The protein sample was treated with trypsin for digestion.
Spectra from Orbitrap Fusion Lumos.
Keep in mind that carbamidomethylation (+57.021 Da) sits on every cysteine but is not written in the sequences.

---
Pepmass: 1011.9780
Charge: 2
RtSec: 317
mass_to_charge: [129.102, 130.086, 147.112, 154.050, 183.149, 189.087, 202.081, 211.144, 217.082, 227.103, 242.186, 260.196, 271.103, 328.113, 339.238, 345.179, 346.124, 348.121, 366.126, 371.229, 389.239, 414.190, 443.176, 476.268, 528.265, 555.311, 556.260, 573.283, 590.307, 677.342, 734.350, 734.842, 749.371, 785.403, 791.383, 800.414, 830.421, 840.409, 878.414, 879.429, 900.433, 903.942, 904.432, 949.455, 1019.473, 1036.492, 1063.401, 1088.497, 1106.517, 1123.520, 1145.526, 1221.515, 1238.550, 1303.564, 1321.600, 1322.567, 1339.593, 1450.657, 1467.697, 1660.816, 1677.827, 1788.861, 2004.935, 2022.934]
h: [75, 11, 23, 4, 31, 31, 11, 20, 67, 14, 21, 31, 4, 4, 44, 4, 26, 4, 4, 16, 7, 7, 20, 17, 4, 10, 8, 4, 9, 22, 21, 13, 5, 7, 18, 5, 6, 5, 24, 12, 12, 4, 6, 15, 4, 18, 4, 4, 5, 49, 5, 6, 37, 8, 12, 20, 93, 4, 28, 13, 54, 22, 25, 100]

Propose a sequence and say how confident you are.
SEEPLKTDSSASNSNSELK (99%)

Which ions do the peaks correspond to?
2022.934  p
1339.593  y(13)
129.102  y(1)-H2O
217.082  b(2)
1677.827  y(16)
1123.520  y(11)
339.238  int(PLK)
1238.550  y(12)
189.087  a(2)
260.196  y(2)
183.149  int(PL-CO)
1467.697  y(14)
346.124  b(3)
878.414  y(8)
147.112  y(1)
1788.861  y(17)-H2O
677.342  y(6)
242.186  y(2)-H2O
734.350  y(14)++
443.176  b(4)
1322.567  y(13)-NH3
211.144  int(PL)
791.383  y(7)
1036.492  y(10)
476.268  y(4)
371.229  y(3)-H2O
949.455  y(9)
227.103  int(EP)
1660.816  y(16)-NH3
900.433  b(8)
1321.600  y(13)-H2O
130.086  y(1)-NH3
202.081  int(SN)
555.311  int(PLKTD)
590.307  y(5)
556.260  b(5)
785.403  b(7)
389.239  y(3)
830.421  y(16)-H2O++
1221.515  y(12)-NH3
1145.526  b(11)
328.113  b(3)-H2O
1450.657  y(14)-NH3
903.942  y(17)++
528.265  a(5)
345.179  int(KTD)
1019.473  y(10)-NH3
573.283  y(5)-NH3

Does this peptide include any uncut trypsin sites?
1, C-terminal to K6.

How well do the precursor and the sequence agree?
Referenced to the computed m/z of 1011.9767, the error is +1.2 ppm.

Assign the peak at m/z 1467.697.
The m/z 1467.697 peak is y(14), meaning the last 14 residues (KTDSSASNSNSELK), charge 1+.